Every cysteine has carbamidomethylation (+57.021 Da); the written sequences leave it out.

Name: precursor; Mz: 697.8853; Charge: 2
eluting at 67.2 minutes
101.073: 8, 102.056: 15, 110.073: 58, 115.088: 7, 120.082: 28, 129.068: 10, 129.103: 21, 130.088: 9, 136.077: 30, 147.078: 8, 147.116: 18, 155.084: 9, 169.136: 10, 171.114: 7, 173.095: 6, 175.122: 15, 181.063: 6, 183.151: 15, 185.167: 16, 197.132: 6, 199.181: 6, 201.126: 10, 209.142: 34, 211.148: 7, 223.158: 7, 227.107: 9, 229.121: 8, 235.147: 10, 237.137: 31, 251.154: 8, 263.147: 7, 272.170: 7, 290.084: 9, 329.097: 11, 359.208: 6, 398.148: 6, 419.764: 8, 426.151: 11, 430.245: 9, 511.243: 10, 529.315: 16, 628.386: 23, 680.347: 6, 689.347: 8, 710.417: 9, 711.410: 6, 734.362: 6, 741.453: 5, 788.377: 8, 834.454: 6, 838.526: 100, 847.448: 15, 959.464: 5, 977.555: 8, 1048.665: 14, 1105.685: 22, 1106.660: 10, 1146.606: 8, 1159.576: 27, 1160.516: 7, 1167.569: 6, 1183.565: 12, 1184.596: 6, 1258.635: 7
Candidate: ECGPLPIVVASPR (almost certain)
Formula: C61H103N17O18S; Cleavages seen: 9 of 12; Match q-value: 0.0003; Taxon: Homo sapiens; Order not shown by the fragments: E1-C2, P4-L5, P6-I7
Interpreted peaks: y8 = 838.53, y6 = 628.39, y11 = 1105.69, y5 = 529.32, a1 = 102.06, y1 = 175.12, y10 = 1048.67, b3-H2O = 329.10, b4-H2O = 426.15, b2 = 290.08, y4 = 430.25, y8++ = 419.76, y2 = 272.17, y3 = 359.21

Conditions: Species sampled: Homo sapiens. Conditions of this sample: strain: HK-2; material: cells. The digestion used trypsin. For these measurements the instrument was Q Exactive and fragmentation was done by HCD.